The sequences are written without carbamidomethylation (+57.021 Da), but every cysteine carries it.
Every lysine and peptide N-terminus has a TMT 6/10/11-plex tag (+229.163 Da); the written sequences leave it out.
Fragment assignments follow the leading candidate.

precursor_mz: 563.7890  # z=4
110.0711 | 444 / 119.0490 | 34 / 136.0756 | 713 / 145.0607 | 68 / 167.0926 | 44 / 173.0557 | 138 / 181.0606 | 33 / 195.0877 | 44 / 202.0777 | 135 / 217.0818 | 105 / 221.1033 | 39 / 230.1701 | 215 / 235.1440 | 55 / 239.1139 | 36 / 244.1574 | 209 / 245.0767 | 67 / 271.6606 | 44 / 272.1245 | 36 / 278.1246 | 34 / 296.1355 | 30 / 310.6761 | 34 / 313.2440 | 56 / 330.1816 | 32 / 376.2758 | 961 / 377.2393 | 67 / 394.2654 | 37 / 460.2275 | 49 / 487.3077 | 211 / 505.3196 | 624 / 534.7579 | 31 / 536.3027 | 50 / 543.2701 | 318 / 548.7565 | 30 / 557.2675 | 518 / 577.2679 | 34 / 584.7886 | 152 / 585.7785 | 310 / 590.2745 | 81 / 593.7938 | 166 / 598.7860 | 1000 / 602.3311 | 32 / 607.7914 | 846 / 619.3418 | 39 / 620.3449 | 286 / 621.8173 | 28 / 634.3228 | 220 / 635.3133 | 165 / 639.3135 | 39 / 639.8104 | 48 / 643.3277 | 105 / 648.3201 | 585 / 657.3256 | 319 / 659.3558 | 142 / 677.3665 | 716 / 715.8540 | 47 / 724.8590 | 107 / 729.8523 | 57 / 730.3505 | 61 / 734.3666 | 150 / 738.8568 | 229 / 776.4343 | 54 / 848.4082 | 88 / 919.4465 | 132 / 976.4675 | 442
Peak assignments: 110.0711 [imm H], 136.0756 [imm Y], 145.0607 [int GD-CO], 167.0926 [int GH-CO], 173.0557 [int GD], 195.0877 [int GH], 217.0818 [int DE-CO], 221.1033 [int HT-H2O], 230.1701 [cleaved tag], 239.1139 [int HT], 244.1574 [y2-H2O++], 245.0767 [int DE], 272.1245 [int VGD], 278.1246 [int GHT-H2O], 296.1355 [int GHT], 310.6761 [y3++], 330.1816 [y4-H2O++], 376.2758 [y1+], 377.2393 [b1+], 487.3077 [y2-H2O+], 505.3196 [y2+], 548.7565 [b9-NH3++], 557.2675 [b9++], 598.7860 [b10-H2O++], 602.3311 [y3-H2O+], 607.7914 [b10++], 619.3418 [b4+], 620.3449 [y3+], 648.3201 [b11-H2O++], 657.3256 [b11++], 659.3558 [y4-H2O+], 677.3665 [y4+], 729.8523 [b12-H2O++], 730.3505 [b12-NH3++], 734.3666 [b5+], 738.8568 [b12++], 776.4343 [y5+], 848.4082 [b6+], 919.4465 [b7+], 976.4675 [b8+]
Match: FQGGDNAGHTVYVGDEK (confidence 99%)
Molecular formula: C93[13C]8H152N24[15N]2O32
Calculated monoisotopic mass: 2251.1275 Da
Error: -0.3 ppm
Bond coverage: 14 of 16
Order not shown by the fragments: Q2-G4

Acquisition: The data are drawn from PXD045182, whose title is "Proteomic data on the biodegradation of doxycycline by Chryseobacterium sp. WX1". The origin of the sample is Chryseobacterium sp. P567. Sample details: strain: WX1; material: cells; time: 24 h; medium: doxycycline degradation medium. Digestion protease: trypsin. Instrument and fragmentation method: Orbitrap Exploris 480, HCD.